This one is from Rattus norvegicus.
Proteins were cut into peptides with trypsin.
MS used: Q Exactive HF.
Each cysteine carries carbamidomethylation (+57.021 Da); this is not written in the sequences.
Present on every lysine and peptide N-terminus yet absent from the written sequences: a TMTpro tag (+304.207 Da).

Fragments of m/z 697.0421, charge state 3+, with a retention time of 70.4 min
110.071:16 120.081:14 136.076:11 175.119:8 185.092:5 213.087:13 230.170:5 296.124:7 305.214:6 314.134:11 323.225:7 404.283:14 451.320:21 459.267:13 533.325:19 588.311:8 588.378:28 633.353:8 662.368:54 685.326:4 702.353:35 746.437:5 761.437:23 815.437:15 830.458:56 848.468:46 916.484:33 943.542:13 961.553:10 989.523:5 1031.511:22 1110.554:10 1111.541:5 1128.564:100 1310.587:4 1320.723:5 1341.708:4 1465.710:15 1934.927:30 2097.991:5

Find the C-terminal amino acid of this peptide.
R, arginine.

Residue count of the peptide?
16 residues long.

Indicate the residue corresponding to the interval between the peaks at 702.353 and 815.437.
The distance between the peaks is 113.084, which fits the residue mass of leucine or isoleucine (L/I), 113.084.

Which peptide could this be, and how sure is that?
- VEEVSLPDTINEGQVR | 0.99

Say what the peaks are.
y1	175.119
y4	459.267
y5	588.311
y6	702.353
y7	815.437
y8	916.484
y9	1031.511
y10	1128.564
b1	404.283
b2	533.325
b3	662.368
b4	761.437
b5	848.468
b6	961.553
y6-NH3	685.326
y10-H2O	1110.554
y10-NH3	1111.541
b5-H2O	830.458
b6-H2O	943.542
internal-PD-CO	185.092
internal-PD	213.087
internal-PDT-H2O	296.124
internal-PDT	314.134
cleaved tag	305.214

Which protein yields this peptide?
Prostaglandin reductase 2 (Ptgr2, Q5BK81), residues 25 to 40; it is shared, with other genes numbering 1.